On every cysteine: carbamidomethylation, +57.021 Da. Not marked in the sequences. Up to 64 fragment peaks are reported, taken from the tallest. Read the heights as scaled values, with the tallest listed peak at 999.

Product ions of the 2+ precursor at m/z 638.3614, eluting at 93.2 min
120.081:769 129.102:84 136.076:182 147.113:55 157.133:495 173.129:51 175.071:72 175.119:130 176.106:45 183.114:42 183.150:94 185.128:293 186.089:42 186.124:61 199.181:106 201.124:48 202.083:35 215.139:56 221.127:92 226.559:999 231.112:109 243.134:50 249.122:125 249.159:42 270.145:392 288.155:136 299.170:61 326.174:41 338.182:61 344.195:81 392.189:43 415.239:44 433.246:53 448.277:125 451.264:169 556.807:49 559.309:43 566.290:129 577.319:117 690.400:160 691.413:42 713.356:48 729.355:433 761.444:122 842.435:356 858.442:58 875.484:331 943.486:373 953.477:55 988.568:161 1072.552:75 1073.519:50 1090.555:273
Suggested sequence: SSLLNAIESTLK
Probability: 99%
Mass error: +0.1 ppm; Share of listed intensity explained: 23%; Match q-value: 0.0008; Source protein: Small ribosomal subunit biogenesis GTPase RsgA (rsgA, A0ABX5QT03); Position in protein: 175-186; Neutral mass: 1274.708 Da
Fragment annotation: 129.102 is y1-18; 147.113 is y1; 175.071 is b2; 270.145 is b3-18; 288.155 is b3; 299.170 is LNA internal; 448.277 is y4; 559.309 is y5-18; 577.319 is y5; 690.400 is y6; 761.444 is y7; 875.484 is y8; 988.568 is y9

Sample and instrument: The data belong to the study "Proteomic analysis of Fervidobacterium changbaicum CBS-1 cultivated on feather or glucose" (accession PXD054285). Taxon: Fervidobacterium changbaicum. Conditions of this sample: strain: CBS-1; genome: CP026721. The digest was prepared with trypsin. Spectra from Orbitrap Exploris 480.